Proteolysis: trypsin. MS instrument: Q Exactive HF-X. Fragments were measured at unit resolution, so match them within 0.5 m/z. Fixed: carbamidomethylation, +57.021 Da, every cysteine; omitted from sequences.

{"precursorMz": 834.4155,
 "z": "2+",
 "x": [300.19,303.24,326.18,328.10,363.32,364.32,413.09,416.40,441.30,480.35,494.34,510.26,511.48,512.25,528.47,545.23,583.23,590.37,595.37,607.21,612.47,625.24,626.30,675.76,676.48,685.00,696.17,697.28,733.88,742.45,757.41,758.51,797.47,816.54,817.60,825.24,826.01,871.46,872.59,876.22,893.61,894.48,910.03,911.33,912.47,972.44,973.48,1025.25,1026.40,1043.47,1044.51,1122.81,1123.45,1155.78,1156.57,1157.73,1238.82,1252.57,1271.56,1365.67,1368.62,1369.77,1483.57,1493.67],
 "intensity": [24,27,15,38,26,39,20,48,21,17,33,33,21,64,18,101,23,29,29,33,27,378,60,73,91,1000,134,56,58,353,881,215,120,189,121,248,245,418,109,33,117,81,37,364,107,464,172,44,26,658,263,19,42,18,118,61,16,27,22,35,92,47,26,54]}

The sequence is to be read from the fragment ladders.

With a charge of 2+, the precursor at m/z 834.4155 amounts to 1666.816 Da as a neutral molecule.

The y series is read from the C-terminus and starts from water plus a proton (19.018):
y2 303.24: +284.22 = a gap that could be F + H, or H + M(+15.99), or K/Q + R
y3 416.40: +113.16 = L/I
y4 545.23: +128.83 = E
y6 757.41: +212.18 = a gap that could be D + P, or L/I + V
y7 871.46: +114.05 = N
y8 972.44: +100.98 = T
y9 1043.47: +71.03 = A
y10 1156.57: +113.10 = L/I
y11 1271.56: +114.99 = D
y12 1368.62: +97.06 = P
y13 1483.57: +114.95 = D
Last y ion to MH+: 184.25 = a gap that could be A + L/I, or P + S

Series: b; read from: N-terminus; start: a proton (1.007):
b 300.19: +299.18 = a gap that could be L/I + W
b 512.25: +212.06 = a gap that could be D + P, or L/I + V
b 625.24: +112.99 = L/I
b 696.17: +70.93 = A
b 797.47: +101.30 = T
b 911.33: +113.86 = N
b 1123.45: +212.12 = a gap that could be D + P, or L/I + V
b 1252.57: +129.12 = E
b 1365.67: +113.10 = L/I
b 1493.67: +128.00 = K/Q
Step from the final b ion to the whole peptide (MH+ - H2O): 156.14 = R

From these steps alone: {184.25}DPDLATN{212.12}EL(K/Q)R. Any L could be I.

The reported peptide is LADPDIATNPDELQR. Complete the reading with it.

184.25: LA, 184.121 by calculation
212.12: PD, 212.080 by calculation
The peptide's calculated mass is 1666.816 Da.

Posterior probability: 99%
Peak annotations: 300.19 [b3+] | 303.24 [y2+] | 416.40 [y3+] | 512.25 [b5+] | 545.23 [y4+] | 607.21 [b6-H2O+] | 625.24 [b6+] | 626.30 [b6+ isotope] | 675.76 [y12-H2O++] | 685.00 [y12++] | 696.17 [b7+] | 697.28 [b7+ isotope] | 742.45 [y13++] | 757.41 [y6+] | 758.51 [y6+ isotope] | 797.47 [b8+] | 825.24 [precursor-H2O++] | 871.46 [y7+] | 872.59 [y7+ isotope] | 911.33 [b9+] | 912.47 [b9+ isotope] | 972.44 [y8+] | 973.48 [y8+ isotope] | 1043.47 [y9+] | 1044.51 [y9+ isotope] | 1123.45 [b11+] | 1156.57 [y10+] | 1157.73 [y10+ isotope] | 1252.57 [b12+] | 1271.56 [y11+] | 1365.67 [b13+] | 1368.62 [y12+] | 1369.77 [y12+ isotope] | 1483.57 [y13+] | 1493.67 [b14+]